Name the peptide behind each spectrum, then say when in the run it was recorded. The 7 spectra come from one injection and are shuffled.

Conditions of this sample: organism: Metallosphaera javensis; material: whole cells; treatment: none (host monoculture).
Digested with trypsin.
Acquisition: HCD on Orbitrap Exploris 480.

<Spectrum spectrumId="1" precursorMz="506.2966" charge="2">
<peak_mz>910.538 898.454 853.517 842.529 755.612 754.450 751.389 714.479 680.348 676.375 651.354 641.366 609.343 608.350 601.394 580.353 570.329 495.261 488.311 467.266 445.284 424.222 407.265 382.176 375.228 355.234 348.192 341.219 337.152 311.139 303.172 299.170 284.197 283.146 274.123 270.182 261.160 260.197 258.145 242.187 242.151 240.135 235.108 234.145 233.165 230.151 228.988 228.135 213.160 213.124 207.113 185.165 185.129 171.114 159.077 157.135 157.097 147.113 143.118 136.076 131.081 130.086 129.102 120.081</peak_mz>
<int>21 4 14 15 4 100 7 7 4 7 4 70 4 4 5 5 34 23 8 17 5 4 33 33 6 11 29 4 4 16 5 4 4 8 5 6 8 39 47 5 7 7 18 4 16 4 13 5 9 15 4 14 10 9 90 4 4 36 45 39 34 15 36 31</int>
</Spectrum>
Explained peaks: 147.113 y1, 260.197 y2, 407.265 y3, 570.329 y4, 641.366 y5, 754.450 y6, 853.517 y7, 910.538 y8, 159.077 b2, 258.145 b3, 129.102 y1-H2O, 130.086 y1-NH3, 242.187 y2-H2O, 240.135 b3-H2O, 131.081 a2, 230.151 a3, 157.097 internal GV, 157.135 internal LA-CO, 185.129 internal LA, 185.165 internal VL-CO, 207.113 internal AY-CO, 213.160 internal VL, 233.165 internal FL-CO, 235.108 internal AY, 261.160 internal FL, 270.182 internal GVL, 283.146 internal YF-CO, 284.197 internal VLA, 311.139 internal YF, 341.219 internal GVLA, 348.192 internal LAY, 382.176 internal AYF, 424.222 internal YFL, 495.261 internal LAYF, 120.081 imm. F, 136.076 imm. Y
Top candidate: TGVLAYFLK
Conf.: very high
Other candidates: nothing close
Retention time: 62.5 min

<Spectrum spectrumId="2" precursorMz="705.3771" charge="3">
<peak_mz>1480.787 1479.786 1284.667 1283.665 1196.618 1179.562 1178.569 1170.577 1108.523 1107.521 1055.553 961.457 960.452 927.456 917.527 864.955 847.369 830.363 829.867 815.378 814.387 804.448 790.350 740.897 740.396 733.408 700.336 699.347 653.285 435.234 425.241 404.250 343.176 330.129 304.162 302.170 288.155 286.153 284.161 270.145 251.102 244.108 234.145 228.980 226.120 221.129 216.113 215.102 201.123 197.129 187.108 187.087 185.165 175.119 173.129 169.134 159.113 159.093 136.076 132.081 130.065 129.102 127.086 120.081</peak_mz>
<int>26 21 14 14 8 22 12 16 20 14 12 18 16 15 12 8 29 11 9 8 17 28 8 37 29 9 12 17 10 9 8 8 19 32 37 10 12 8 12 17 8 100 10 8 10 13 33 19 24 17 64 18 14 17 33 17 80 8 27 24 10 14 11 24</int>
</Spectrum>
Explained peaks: 175.119 y1, 435.234 y3, 699.347 y5, 927.456 y7, 1055.553 y8, 1170.577 y9, 1283.665 y10, 1479.786 y12, 740.396 y12++, 187.108 b2, 288.155 b3, 270.145 b3-H2O, 159.113 a2, 284.161 internal TVT-H2O, 302.170 internal TVT, 425.241 internal PVLD, 120.081 imm. F, 136.076 imm. Y, 740.897 y12++ isotope, 1284.667 y10 isotope, 1480.787 y12 isotope
Top candidate: SVTVTFPVLDKLDYTPYR
Conf.: very high
Other candidates: nothing close
Probably co-isolated: GWVVSGEGYAFLGHFSDER (3+), giving 244.108 b2, 304.162 y2, 343.176 b3, 653.285 y5, 790.350 y6, 847.369 y7, 960.452 y8, 1107.521 y9
Retention time: 66.8 min

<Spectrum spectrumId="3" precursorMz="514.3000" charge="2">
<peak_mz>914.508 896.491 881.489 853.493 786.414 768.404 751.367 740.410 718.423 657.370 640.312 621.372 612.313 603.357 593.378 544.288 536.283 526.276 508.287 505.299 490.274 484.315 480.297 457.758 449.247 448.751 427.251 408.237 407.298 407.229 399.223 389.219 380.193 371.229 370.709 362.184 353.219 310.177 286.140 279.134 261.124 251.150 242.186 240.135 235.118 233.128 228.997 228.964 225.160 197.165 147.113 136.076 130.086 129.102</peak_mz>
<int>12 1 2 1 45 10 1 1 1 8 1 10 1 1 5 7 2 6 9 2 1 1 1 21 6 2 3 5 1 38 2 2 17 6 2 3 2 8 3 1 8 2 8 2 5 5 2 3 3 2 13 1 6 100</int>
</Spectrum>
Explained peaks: 147.113 y1, 310.177 y2, 407.229 y3, 544.288 y4, 657.370 y5, 786.414 y6, 914.508 y7, 457.758 y7++, 242.186 b2, 371.229 b3, 484.315 b4, 621.372 b5, 718.423 b6, 881.489 b7, 129.102 y1-H2O, 130.086 y1-NH3, 389.219 y3-H2O, 526.276 y4-H2O, 768.404 y6-H2O, 896.491 y7-H2O, 448.751 y7-H2O++, 449.247 y7-NH3++, 225.160 b2-NH3, 353.219 b3-H2O, 603.357 b5-H2O, 593.378 a5, 853.493 a7, 505.299 p-H2O++, 233.128 internal PY-CO, 235.118 internal HP, 251.150 internal LH, 261.124 internal PY, 362.184 internal ELH-H2O, 380.193 internal ELH, 508.287 internal KELH, 136.076 imm. Y
Top candidate: LKELHPYK
Conf.: very high
Other candidates: nothing close
Retention time: 18.7 min

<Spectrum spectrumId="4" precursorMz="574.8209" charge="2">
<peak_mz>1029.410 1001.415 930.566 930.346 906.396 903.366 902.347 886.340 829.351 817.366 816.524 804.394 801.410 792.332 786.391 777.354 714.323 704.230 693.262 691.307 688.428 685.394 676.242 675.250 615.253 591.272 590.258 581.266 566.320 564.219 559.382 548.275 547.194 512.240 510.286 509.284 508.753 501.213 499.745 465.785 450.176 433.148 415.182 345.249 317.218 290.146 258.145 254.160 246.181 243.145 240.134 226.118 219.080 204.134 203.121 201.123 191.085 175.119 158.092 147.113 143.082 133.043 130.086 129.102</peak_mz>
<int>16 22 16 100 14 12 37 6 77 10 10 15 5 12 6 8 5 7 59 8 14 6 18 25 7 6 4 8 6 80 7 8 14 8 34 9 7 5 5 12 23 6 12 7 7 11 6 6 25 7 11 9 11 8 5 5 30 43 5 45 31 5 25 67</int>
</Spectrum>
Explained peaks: 147.113 y1, 246.181 y2, 345.249 y3, 559.382 y5, 688.428 y6, 816.524 y7, 930.566 y8, 465.785 y8++, 219.080 b2, 590.258 b5, 691.307 b6, 804.394 b7, 129.102 y1-H2O, 130.086 y1-NH3, 786.391 b7-H2O, 191.085 a2
Top candidate: SMNKETIVVK
Conf.: very high
Other candidates: nothing close
Retention time: 21.8 min

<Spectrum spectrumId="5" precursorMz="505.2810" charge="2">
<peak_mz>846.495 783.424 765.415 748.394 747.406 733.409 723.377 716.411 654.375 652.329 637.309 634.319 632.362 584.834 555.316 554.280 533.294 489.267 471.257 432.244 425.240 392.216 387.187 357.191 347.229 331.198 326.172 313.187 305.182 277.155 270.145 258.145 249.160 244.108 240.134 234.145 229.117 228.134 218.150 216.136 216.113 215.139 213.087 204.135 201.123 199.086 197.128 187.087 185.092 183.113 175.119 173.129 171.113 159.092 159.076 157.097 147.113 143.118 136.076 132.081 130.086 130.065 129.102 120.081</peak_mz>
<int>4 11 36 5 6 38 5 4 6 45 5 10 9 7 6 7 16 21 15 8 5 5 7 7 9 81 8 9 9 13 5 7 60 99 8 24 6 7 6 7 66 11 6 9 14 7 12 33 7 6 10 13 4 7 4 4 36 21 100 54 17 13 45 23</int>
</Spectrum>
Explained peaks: 147.113 y1, 234.145 y2, 347.229 y3, 533.294 y5, 632.362 y6, 733.409 y7, 846.495 y8, 277.155 b2, 129.102 y1-H2O, 130.086 y1-NH3, 216.136 y2-H2O, 258.145 y5-H2O++, 249.160 a2, 387.187 internal TVGE, 136.076 imm. Y
Top candidate: YITVGELSK
Conf.: very high
Other candidates: nothing close
Retention time: 37.1 min

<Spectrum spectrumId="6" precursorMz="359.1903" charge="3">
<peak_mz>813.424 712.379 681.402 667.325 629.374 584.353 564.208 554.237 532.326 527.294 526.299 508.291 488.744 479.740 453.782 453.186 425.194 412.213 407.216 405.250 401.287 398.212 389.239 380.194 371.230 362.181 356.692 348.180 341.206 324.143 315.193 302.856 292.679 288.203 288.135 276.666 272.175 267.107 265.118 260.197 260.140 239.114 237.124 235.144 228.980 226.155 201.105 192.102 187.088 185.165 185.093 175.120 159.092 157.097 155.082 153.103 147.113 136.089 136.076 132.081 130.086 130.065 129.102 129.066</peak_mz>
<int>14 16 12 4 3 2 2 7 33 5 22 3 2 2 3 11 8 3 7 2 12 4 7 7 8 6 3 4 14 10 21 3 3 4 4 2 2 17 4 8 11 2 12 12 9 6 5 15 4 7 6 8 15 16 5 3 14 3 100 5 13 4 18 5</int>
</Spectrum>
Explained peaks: 147.113 y1, 260.197 y2, 389.239 y3, 526.299 y4, 712.379 y5, 356.692 y5++, 813.424 y6, 407.216 y6++, 488.744 y7++, 129.102 y1-H2O, 130.086 y1-NH3, 371.230 y3-H2O, 508.291 y4-H2O, 348.180 y5-NH3++, 398.212 y6-H2O++, 479.740 y7-H2O++, 235.144 a2, 237.124 internal YT-CO, 239.114 internal HE-CO, 260.140 internal TW-CO, 265.118 internal YT, 267.107 internal HE, 288.135 internal TW, 324.143 internal WH, 362.181 internal HEL-H2O, 380.194 internal HEL, 425.194 internal TWH, 453.186 internal WHE, 554.237 internal TWHE, 136.076 imm. Y, 159.092 imm. W
Top candidate: VYTWHELK
Conf.: very high
Other candidates: nothing close
Retention time: 28.6 min

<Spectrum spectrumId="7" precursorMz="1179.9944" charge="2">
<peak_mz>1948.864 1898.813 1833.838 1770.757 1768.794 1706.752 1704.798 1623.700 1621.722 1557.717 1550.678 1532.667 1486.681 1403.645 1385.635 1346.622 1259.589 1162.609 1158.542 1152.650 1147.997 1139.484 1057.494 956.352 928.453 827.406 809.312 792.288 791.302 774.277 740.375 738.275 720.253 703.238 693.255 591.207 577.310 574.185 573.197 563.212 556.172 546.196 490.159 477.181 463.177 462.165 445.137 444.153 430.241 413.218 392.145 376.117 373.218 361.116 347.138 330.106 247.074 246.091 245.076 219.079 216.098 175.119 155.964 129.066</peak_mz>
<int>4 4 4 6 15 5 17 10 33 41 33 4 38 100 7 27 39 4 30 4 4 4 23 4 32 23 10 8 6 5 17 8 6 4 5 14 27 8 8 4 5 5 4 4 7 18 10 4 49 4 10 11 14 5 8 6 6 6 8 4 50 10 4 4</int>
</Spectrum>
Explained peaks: 175.119 y1, 373.218 y3, 430.241 y4, 577.310 y5, 740.375 y6, 827.406 y7, 928.453 y8, 1057.494 y9, 1158.542 y10, 1259.589 y11, 1346.622 y12, 1403.645 y13, 1550.678 y14, 1621.722 y15, 1768.794 y16, 216.098 b2, 347.138 b3, 462.165 b4, 591.207 b5, 738.275 b6, 809.312 b7, 956.352 b8, 413.218 y4-NH3, 1385.635 y13-H2O, 1486.681 y14-CH4SO, 1532.667 y14-H2O, 1557.717 y15-CH4SO, 1833.838 y17-CH4SO, 1948.864 y18-CH4SO, 444.153 b4-H2O, 445.137 b4-NH3, 573.197 b5-H2O, 574.185 b5-NH3, 791.302 b7-H2O, 792.288 b7-NH3, 563.212 a5, 1147.997 p-CH4SO++, 219.079 internal AM[+15.9949], 245.076 internal DE, 246.091 internal NM, 247.074 internal MD, 361.116 internal NMD, 376.117 internal MDE, 392.145 internal DEF, 490.159 internal NMDE
Top candidate: TNMDEFAM[+15.9949]GSTTETSYFGPTR
Conf.: very high
Other candidates: nothing close
Retention time: 54.4 min